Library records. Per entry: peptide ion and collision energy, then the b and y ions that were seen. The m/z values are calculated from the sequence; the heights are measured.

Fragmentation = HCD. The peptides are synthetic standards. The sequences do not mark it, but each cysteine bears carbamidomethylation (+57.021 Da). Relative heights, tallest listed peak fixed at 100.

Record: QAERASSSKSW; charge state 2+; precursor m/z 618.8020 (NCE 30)
205.097 20 y1
292.129 69 y2
420.224 7 y3
473.241 21 b9++
516.757 100 b10++
730.348 14 b7
817.380 29 b8
945.475 72 b9
1032.507 8 b10

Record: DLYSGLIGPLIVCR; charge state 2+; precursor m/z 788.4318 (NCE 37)
175.119 10 y1
229.118 19 b2
335.150 7 y2
392.182 6 b3
434.218 12 y3
479.214 1 b4
536.235 7 b5
547.302 5 y4
649.319 5 b6
660.386 2 y5
757.439 30 y6
814.460 100 y7
927.544 47 y8
1040.629 7 y9
1097.650 19 y10
1184.682 22 y11
1347.745 4 y12

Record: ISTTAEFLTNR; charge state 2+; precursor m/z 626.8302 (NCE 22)
175.119 4 y1
201.123 35 b2
289.162 19 y2
302.171 2 b3
390.210 49 y3
403.219 6 b4
425.725 3 y7++
474.256 23 b5
476.248 2 y8++
503.294 45 y4
526.772 57 y9++
570.288 14 y10++
603.298 15 b6
650.362 75 y5
750.367 17 b7
779.405 100 y6
850.442 70 y7
863.451 10 b8
951.489 53 y8
964.499 4 b9
1052.537 47 y9
1139.569 35 y10

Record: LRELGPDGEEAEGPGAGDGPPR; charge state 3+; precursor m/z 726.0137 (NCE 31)
175.119 3 y1
270.192 5 b2
272.172 3 y2
369.224 12 y3
391.214 2 b7++
399.235 6 b3
412.206 62 y9++
419.725 5 b8++
426.246 100 y4
440.717 28 y10++
484.246 10 b9++
505.239 2 y11++
512.319 17 b4
540.757 1 y12++
541.273 10 y5
548.767 11 b10++
569.341 19 b5
584.286 6 b11++
598.294 58 y6
648.807 2 b12++
666.393 2 b6
669.331 23 y7
677.318 3 b13++
725.844 2 b14++
726.353 41 y8
754.355 1 b15++
781.420 35 b7
823.406 71 y9
838.442 15 b8
880.427 73 y10
967.484 30 b9
1009.470 23 y11
1080.507 12 y12
1096.527 25 b10
1167.564 15 b11
1209.549 3 y13
1296.607 20 b12
1353.628 22 b13

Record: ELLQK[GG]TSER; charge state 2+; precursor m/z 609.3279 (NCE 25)
175.119 11 y1
243.134 43 b2
304.162 5 y2
356.218 13 b3
391.194 24 y3
431.723 26 y6++
484.277 12 b4
488.265 100 y7++
492.241 65 y4
544.807 12 y8++
726.414 9 b5
734.379 75 y5
827.462 5 b6
862.438 73 y6
975.522 50 y7
1043.537 3 b8

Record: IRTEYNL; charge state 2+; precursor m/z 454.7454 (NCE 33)
132.102 25 y1
246.145 6 y2
250.645 4 b4++
270.192 11 b2
332.177 2 b5++
371.240 6 b3
500.283 100 b4
663.346 53 b5
777.389 59 b6
795.400 5 y6

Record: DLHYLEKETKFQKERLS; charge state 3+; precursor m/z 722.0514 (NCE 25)
366.177 67 b3
818.457 67 y13++
899.989 100 y14++

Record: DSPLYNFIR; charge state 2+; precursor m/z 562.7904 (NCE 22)
175.119 2 y1
203.066 4 b2
300.119 1 b3
413.203 3 b4
435.271 1 y3
461.761 100 y7++
505.277 2 y8++
549.314 6 y4
576.266 1 b5
712.378 10 y5
825.462 3 y6
922.515 6 y7

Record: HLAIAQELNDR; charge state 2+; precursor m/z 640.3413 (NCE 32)
175.119 20 y1
251.150 99 b2
290.146 2 y2
322.187 24 b3
404.189 2 y3
435.271 11 b4
506.309 5 b5
517.273 8 y4
634.367 2 b6
646.315 6 y5
763.410 2 b7
774.374 11 y6
845.411 34 y7
958.495 26 y8
1029.532 100 y9
1105.564 1 b10
1142.616 24 y10